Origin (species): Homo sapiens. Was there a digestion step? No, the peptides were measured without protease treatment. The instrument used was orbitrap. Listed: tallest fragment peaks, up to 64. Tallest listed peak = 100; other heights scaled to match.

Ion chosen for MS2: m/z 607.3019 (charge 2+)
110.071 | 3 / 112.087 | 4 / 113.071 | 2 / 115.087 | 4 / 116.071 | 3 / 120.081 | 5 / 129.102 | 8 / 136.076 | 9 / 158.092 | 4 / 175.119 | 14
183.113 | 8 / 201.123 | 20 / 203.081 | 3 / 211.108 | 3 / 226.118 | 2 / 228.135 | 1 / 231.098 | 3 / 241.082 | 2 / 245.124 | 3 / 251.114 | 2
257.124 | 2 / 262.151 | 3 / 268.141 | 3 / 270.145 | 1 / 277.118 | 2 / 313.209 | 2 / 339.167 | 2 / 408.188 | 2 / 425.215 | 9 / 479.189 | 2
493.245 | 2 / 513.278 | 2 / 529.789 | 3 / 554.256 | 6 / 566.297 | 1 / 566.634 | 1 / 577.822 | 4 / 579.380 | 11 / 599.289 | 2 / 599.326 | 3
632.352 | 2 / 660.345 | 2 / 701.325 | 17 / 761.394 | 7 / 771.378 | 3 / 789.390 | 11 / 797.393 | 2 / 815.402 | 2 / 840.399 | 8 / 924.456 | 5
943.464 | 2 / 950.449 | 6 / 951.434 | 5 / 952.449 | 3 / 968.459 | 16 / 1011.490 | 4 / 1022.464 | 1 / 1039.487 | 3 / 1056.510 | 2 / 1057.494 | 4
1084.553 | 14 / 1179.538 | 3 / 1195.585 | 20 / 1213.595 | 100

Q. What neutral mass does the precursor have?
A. It is 1212.589 Da, since (m/z − 1.00728) × 2 gives that value.

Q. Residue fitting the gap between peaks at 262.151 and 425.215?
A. The gap amounts to 163.064; the matching residue is tyrosine (Y) at residue mass 163.063.

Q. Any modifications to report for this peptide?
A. The answer is no.

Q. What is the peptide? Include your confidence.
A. EVQRFEYSR (near certain)

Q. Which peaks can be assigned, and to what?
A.
112.087	immonium R-NH3
120.081	immonium F
136.076	immonium Y
158.092	y(1)-NH3
175.119	y(1)
201.123	a(2)
211.108	b(2)-H2O
245.124	y(2)-NH3
262.151	y(2)
339.167	b(3)-H2O
408.188	y(3)-NH3
425.215	y(3)
493.245	y(7)^2
513.278	b(4)
554.256	y(4)
632.352	a(5)
660.345	b(5)
701.325	y(5)
761.394	a(6)
771.378	b(6)-H2O
789.390	b(6)
840.399	y(6)-NH3
924.456	a(7)
952.449	b(7)
968.459	y(7)-NH3
1011.490	a(8)
1022.464	b(8)-NH3
1039.487	b(8)
1084.553	y(8)
1213.595	precursor

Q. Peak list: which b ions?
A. b4, b5, b6, b7 and b8.

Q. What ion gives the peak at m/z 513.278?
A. Identity of m/z 513.278: b(4) - the first 4 residues (EVQR), charge 1+.